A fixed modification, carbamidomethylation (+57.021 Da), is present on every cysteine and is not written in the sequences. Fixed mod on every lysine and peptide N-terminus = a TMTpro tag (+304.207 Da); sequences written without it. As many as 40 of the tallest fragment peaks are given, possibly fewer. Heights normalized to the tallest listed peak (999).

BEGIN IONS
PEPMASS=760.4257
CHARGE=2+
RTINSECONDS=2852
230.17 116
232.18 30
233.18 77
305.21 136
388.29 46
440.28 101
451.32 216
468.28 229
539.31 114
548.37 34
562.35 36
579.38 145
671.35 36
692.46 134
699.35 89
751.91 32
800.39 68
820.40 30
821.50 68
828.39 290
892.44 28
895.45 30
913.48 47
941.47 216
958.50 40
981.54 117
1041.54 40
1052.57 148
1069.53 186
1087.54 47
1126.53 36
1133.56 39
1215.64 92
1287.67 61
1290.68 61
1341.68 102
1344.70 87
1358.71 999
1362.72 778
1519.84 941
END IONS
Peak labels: 451.32 is y1 +K; 579.38 is y2 +Q; 692.46 is y3 +L; 821.50 is y4 +E; 981.54 is y5 +C; 1052.57 is y6 +A; 468.28 is b1 +Y; 539.31 is b2 +A; 699.35 is b3 +C; 828.39 is b4 +E; 941.47 is b5 +L; 1069.53 is b6 +Q; 562.35 is y2-NH3; 440.28 is a1; 671.35 is a3; 800.39 is a4; 913.48 is a5; 1041.54 is a6; 751.91 is precursor-NH3++; 1519.84 is precursor; 305.21 is cleaved tag
Proposed sequence: YACELQK
Match confidence: 0.99
Bond coverage: 6 of 6
Protein's organism: Rattus norvegicus
Neutral mass: 1518.837 Da
Residues whose order the peaks leave open: none

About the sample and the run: Sample source (organism): Rattus norvegicus. Experimental condition: material: hippocampus; time: aged (70 weeks old at start); tmt mix: ethanol gavage and water gavage rats; fraction: 4. Peptides were generated by digestion with trypsin. What were the spectra measured on? Q Exactive HF.